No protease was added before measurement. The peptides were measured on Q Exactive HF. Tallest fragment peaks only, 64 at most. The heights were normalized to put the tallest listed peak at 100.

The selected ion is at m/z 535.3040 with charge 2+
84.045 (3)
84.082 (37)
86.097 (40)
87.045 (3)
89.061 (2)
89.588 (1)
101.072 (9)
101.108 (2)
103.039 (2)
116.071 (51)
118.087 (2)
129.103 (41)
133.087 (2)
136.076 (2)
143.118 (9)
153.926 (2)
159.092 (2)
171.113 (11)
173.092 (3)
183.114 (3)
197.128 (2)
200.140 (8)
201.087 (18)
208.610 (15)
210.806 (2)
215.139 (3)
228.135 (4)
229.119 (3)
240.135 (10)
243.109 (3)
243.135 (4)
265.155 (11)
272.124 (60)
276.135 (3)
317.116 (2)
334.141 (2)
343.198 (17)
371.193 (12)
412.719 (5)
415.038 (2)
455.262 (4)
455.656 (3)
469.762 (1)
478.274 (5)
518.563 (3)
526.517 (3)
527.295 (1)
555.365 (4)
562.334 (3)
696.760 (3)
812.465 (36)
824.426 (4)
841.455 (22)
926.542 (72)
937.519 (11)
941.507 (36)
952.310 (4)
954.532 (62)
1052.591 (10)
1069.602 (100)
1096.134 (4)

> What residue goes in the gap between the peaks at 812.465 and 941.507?
Observed difference: 129.042. Matching residue: glutamate (E). Residue mass: 129.043.

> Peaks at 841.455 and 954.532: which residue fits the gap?
The match is leucine or isoleucine (L/I): gap 113.077, residue mass 113.084.

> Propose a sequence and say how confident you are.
{"KEQERLGIP": "99%"}

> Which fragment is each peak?
84.05 immonium E-H2O
84.08 immonium K-NH3
86.10 immonium L/I
101.07 immonium Q
101.11 a1
116.07 y1
240.14 b2-H2O
412.72 b7-NH3^2+
527.30 internal QERL
555.37 y5
812.47 y7
824.43 b7-NH3
841.46 b7
926.54 a8
937.52 b8-NH3
941.51 y8
954.53 b8
1069.60 p

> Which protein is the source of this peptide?
GA-binding protein alpha chain (GABPA, Q06546), residues 175 to 183.

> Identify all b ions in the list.
b7 and b8.